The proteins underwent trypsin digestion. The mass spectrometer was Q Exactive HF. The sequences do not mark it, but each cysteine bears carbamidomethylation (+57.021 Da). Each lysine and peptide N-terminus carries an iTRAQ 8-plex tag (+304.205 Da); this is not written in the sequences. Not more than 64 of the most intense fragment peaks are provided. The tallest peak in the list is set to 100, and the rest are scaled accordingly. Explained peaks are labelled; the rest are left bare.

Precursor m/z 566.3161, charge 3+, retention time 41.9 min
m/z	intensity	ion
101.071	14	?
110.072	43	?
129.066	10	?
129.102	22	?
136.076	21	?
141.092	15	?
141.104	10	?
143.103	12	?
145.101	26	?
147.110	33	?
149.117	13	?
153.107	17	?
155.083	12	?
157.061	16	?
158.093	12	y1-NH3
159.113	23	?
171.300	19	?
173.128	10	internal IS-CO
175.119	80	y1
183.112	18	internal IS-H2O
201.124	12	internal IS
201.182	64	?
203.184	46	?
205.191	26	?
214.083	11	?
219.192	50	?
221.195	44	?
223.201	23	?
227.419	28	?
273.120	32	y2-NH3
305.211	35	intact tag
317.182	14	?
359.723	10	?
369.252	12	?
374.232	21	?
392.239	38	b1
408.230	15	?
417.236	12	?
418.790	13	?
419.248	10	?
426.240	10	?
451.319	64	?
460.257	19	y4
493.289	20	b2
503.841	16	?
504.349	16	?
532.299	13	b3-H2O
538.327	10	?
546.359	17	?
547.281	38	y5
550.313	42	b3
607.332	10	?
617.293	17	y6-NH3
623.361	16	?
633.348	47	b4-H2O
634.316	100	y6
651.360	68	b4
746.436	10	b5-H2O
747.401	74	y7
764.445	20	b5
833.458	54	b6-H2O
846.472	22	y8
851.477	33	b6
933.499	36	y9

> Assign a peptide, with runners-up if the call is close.
#1 STGTISVISSGLDR, probability 99%